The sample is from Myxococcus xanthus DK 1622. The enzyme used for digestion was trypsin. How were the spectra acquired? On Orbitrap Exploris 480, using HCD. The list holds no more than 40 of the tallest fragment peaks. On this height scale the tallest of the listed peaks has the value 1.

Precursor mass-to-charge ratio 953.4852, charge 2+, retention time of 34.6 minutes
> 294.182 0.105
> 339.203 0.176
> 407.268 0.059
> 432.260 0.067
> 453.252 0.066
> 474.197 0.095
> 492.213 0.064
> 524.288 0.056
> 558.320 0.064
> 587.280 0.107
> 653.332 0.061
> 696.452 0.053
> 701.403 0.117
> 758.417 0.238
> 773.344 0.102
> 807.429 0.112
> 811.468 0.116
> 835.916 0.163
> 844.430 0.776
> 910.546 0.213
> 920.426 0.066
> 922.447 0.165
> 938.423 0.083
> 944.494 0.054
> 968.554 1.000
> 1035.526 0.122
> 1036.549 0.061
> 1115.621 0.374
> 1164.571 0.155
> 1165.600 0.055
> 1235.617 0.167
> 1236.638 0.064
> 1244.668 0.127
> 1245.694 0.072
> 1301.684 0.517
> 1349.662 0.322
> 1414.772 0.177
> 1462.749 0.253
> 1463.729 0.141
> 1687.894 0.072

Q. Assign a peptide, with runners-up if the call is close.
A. FADGTLGEFPLGPATSLGR, probability 99%

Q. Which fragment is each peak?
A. 339.203 LGPA internal, 432.260 y4+, 474.197 b5-H2O+, 492.213 b5+, 558.320 y11++, 587.280 b6-H2O+, 701.403 y7+, 758.417 y8+, 773.344 b8-H2O+, 835.916 y17-NH3++, 844.430 y17++, 920.426 b9-H2O+, 938.423 b9+, 944.494 precursor-H2O++, 968.554 y10+, 1115.621 y11+, 1244.668 y12+, 1301.684 y13+, 1414.772 y14+, 1687.894 y17+

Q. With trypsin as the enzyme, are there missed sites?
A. Zero.

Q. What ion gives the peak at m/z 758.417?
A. That's y8+ at m/z 758.417, in other words the last 8 residues (GPATSLGR), charge 1+.

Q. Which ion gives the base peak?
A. That's y10+ at m/z 968.554, in other words the last 10 residues (PLGPATSLGR), charge 1+.